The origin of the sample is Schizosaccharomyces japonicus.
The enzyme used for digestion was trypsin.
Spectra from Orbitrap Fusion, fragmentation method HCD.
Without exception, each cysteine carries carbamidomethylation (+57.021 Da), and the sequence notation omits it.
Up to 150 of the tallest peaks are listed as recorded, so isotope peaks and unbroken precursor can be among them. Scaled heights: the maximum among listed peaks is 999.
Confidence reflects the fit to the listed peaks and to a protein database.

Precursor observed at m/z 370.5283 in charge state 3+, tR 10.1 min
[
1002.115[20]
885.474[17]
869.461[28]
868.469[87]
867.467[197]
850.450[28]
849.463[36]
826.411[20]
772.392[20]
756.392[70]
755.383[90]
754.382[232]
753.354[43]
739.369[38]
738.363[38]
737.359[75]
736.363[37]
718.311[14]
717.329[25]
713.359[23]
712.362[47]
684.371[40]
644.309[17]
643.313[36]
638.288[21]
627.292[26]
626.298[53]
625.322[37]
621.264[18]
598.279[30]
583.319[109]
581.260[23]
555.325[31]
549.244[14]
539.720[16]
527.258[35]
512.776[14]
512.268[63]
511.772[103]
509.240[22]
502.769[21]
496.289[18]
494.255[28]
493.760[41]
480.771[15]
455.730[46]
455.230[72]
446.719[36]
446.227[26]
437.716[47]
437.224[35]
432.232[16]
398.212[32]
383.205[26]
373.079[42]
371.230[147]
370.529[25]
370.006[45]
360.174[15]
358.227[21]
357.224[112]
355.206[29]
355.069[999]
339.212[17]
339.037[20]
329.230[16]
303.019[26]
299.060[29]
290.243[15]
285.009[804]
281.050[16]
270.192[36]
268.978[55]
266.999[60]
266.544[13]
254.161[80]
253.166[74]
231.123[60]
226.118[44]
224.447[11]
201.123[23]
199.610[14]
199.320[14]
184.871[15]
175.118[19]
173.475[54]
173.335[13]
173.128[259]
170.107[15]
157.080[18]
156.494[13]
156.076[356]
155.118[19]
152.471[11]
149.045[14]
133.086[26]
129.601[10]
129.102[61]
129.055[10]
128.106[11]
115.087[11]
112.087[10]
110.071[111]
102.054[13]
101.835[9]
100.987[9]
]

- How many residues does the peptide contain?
  Length: 9 residues.

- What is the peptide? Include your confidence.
  SLRPEENKH
Conf.: 0.99
Not ruled out: none

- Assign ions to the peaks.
  y1 (156.076), y3 (398.212), y3++ (199.610), y4 (527.258), y6 (753.354), y7++ (455.230), y8++ (511.772), b2 (201.123), b3 (357.224), b5 (583.319), b6 (712.362), b7 (826.411), y5-H2O (638.288), y7-H2O++ (446.227), y7-NH3++ (446.719), y8-H2O++ (502.769), b3-H2O (339.212), a2 (173.128), a3 (329.230), a5 (555.325), a6 (684.371), parent+++ (370.529), int. RPE (383.205), int. LRPE (496.289), int. PEENK (598.279), imm E (102.054), imm H (110.071), imm R-NH3 (112.087), y1 M+1 (157.080), b3 M+1 (358.227), y7++ M+1 (455.730)

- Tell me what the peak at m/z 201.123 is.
  It is b2 at m/z 201.123: the first 2 residues (SL), charge 1+.